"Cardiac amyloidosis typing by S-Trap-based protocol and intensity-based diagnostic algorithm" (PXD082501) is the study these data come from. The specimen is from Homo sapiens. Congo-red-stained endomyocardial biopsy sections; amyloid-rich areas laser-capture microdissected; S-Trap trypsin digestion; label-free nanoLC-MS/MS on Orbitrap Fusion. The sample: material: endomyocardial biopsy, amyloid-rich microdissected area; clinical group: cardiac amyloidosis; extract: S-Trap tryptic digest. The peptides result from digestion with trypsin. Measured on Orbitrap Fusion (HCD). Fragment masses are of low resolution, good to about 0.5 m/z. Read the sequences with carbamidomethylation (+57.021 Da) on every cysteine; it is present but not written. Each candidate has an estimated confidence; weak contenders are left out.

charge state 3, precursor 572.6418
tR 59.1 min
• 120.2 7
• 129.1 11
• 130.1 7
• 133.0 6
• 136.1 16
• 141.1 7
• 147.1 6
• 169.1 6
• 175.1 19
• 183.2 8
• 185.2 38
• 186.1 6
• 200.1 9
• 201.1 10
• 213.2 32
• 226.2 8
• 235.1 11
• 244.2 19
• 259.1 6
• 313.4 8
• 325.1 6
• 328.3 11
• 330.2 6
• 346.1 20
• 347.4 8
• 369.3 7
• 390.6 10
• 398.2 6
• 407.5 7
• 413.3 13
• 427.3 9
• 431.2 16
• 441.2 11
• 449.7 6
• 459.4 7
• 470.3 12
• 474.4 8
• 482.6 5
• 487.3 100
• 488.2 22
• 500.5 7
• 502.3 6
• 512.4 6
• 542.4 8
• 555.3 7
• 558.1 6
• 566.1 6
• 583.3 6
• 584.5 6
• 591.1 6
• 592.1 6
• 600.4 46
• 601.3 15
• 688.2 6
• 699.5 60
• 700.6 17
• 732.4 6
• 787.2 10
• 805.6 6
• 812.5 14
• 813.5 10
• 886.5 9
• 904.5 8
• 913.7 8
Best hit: LVVDDTCTLVIPQSR (0.99)
Mods: only the fixed ones
Chemical formula: C73H126N20O25S
Monoisotopic mass: 1714.8924 Da
Precursor error: +6.5 ppm
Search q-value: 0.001
Protein: Titin (TTN, Q8WZ42)
Position in protein: 17100-17114
Precursor neutral mass: 1714.904 Da
Order not shown by the fragments: L1-V2, V3-D4, T6-C7, P12-S14
Annotated peaks: y1 at 175.1, a2 at 185.2, b2 at 213.2, y4^2 or y2-18 at 244.2, b4 at 427.3, y4-17 at 470.3, y4 at 487.3, y4 M+1 at 488.2, b5 at 542.4, y5 at 600.4, y5 M+1 at 601.3, y6 at 699.5, y6 M+1 at 700.6, y7 at 812.5, b8 at 904.5, y8 at 913.7